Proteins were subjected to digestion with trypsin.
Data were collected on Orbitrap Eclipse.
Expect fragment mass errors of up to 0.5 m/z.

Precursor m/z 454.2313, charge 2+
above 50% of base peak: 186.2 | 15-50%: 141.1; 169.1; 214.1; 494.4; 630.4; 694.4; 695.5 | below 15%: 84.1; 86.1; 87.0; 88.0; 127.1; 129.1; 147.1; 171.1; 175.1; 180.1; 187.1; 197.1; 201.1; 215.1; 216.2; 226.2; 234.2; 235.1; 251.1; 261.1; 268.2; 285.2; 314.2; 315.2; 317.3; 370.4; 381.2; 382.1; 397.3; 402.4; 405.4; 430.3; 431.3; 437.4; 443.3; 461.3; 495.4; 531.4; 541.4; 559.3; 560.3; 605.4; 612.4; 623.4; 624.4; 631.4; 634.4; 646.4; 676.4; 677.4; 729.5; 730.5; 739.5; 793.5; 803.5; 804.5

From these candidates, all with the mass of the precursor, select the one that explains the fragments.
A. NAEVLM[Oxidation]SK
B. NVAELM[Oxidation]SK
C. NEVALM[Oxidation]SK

The answer is B. Matching the b and y ions to the spectrum gives 8 for A, 10 for B and 6 for C.

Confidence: almost certain
Peak annotations: imm L/I at 86.1 | y1-H2O at 129.1 | y1 at 147.1 | a2 at 186.2 | b2-NH3 at 197.1 | b2 at 214.1 | y2 at 234.2 | b3-NH3 at 268.2 | b3 at 285.2 | y3 at 381.2 | y3 iso1 at 382.1 | y4 at 494.4 | y4 iso1 at 495.4 | y5-H2O at 605.4 | y5 at 623.4 | y5 iso1 at 624.4 | a6 at 646.4 | y6-H2O at 676.4 | y6 at 694.4 | y6 iso1 at 695.5 | y7 at 793.5